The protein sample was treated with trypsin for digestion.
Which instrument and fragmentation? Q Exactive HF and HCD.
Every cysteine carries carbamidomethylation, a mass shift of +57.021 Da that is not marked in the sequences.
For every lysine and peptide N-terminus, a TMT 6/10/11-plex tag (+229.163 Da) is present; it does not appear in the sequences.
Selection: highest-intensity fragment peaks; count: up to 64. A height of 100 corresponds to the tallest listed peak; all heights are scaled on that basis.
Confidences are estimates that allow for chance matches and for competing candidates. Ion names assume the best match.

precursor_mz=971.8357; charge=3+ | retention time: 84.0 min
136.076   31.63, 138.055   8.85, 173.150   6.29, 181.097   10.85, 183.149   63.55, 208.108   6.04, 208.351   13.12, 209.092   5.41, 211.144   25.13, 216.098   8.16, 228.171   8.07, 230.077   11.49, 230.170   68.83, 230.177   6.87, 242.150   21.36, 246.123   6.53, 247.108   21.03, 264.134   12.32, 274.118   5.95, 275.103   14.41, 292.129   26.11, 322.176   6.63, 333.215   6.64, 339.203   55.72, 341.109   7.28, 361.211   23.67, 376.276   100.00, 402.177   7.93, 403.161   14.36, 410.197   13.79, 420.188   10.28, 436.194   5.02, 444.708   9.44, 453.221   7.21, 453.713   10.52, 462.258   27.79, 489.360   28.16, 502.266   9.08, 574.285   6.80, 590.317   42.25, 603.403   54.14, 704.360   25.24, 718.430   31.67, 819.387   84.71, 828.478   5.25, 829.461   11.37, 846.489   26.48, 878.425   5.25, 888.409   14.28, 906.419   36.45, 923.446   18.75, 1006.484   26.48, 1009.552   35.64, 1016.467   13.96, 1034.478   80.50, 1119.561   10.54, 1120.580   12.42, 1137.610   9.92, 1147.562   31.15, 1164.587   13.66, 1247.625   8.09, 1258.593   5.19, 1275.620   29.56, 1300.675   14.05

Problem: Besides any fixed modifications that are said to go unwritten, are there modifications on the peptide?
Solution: No, none.

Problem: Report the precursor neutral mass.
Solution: A neutral mass of 2912.485 Da follows from (m/z − 1.00728) × 3.

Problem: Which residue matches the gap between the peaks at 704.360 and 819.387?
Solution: Delta = 115.027; match: aspartate (D) (residue mass 115.027).

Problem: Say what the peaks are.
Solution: 376.276 -> y(1), 489.360 -> y(2), 603.403 -> y(3), 718.430 -> y(4), 846.489 -> y(5), 1009.552 -> y(6), 1137.610 -> y(7), 1300.675 -> y(8), 361.211 -> b(1), 462.258 -> b(2), 590.317 -> b(3), 704.360 -> b(4), 819.387 -> b(5), 906.419 -> b(6), 1034.478 -> b(7), 1147.562 -> b(8), 1275.620 -> b(9), 828.478 -> y(5)-H2O, 829.461 -> y(5)-NH3, 1120.580 -> y(7)-NH3, 888.409 -> b(6)-H2O, 1016.467 -> b(7)-H2O, 1258.593 -> b(9)-NH3, 333.215 -> a(1), 878.425 -> a(6), 1006.484 -> a(7), 1119.561 -> a(8), 1247.625 -> a(9), 183.149 -> int(PI-CO), 211.144 -> int(PI), 216.098 -> int(SQ), 230.077 -> int(ND), 242.150 -> int(QL), 264.134 -> int(QY-CO), 292.129 -> int(QY), 339.203 -> int(LQP), 420.188 -> int(QYQ), 502.266 -> int(PIQY), 136.076 -> Y immonium, 230.170 -> tag ion

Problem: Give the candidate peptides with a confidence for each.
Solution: MTQNDSQLQPIQYQYQDNIK
Match probability: 99%

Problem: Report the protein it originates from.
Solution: Chromosome-associated kinesin KIF4A (KIF4A, O95239), residues 543 to 562.

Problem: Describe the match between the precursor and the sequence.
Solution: A theoretical m/z of 971.8321 puts the error at +3.7 ppm.

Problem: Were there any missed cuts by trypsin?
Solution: The peptide contains none.

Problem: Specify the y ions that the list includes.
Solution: y1, y2, y3, y4, y5, y6, y7 and y8.